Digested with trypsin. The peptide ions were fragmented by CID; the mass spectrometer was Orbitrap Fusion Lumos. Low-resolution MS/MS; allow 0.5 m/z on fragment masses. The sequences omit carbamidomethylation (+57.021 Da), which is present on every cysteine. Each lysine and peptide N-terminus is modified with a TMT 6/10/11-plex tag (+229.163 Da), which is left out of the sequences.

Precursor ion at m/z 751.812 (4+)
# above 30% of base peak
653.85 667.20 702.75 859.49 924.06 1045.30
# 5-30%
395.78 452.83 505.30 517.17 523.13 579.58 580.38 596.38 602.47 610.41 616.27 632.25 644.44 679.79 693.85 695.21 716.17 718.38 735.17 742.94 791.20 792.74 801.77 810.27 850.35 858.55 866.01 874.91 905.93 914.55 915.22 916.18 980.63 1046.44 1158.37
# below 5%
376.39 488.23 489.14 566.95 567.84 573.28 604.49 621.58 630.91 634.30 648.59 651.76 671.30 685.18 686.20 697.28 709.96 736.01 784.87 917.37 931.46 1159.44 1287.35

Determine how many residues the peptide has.
The peptide has 21 residues.

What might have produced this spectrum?
FS(+79.97)GEEGEIEDDES(+79.97)GTENREEK (prob. 0.95)

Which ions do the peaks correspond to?
y4++ (395.78); y5++ (452.83); y2-NH3+ (488.23); y2+ (505.30); b7++ (523.13); y8++ (596.38); y3-H2O+ or y13+++ (616.27); y9-H3PO4++ (630.91); b4-H3PO4+ (632.25); y3+ (634.30); b9++ (644.44); y14+++ (653.85); y9++ (679.79); y10-H3PO4++ (695.21); y16+++ (716.17); y11++ (801.77); y12-H3PO4++ (810.27); y12-H2O++ (850.35); y12++ (859.49); y13-H3PO4++ (874.91); y13++ (924.06); y14-H3PO4++ (931.46); y14++ (980.63); b7+ (1045.30); b7+ M+1 (1046.44); b8+ (1158.37); b8+ M+1 (1159.44); b9+ (1287.35)